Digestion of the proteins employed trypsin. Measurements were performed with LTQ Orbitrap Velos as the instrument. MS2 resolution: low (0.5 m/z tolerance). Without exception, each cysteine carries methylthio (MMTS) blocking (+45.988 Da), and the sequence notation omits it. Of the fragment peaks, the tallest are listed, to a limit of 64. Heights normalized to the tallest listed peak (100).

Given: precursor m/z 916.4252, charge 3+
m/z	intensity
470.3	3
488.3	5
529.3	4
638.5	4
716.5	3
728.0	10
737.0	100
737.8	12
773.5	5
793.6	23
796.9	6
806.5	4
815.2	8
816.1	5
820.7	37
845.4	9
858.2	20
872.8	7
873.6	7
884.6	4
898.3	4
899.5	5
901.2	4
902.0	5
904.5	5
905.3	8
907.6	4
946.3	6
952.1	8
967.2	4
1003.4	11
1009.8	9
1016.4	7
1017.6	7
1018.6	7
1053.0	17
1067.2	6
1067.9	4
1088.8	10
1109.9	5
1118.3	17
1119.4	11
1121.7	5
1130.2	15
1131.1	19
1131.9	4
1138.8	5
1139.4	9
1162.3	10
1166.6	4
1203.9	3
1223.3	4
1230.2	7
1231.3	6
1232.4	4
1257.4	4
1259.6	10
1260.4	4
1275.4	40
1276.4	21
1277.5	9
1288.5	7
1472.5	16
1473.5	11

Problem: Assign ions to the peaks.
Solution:
mz,ion
737.0,y13++
1275.4,b11
793.6,y14++
1276.4,b11 13C
858.2,y15++
1118.3,y9
1472.5,y13
1130.2,y20++
1003.4,y8
1119.4,y9 13C
1473.5,y13 13C
1162.3,b10
845.4,b7
952.1,y17++
815.2,b15++
1288.5,y11
946.3,b8
488.3,b4
1109.9,b20++
1166.6,b21++
901.2,y16++
529.3,y4
1257.4,b11-H2O

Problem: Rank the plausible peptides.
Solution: {"MKDLPMETSELPSGLDDDDELIQR": "very high, 99%"}

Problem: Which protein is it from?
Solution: DRBM domain-containing protein (BEMITA_LOCUS9464, A0A9P0C9C2), residues 255 to 278; it is shared, with other genes numbering 1.

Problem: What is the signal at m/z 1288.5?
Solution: The m/z 1288.5 peak is y11, meaning the last 11 residues (GLDDDDELIQR), charge 1+.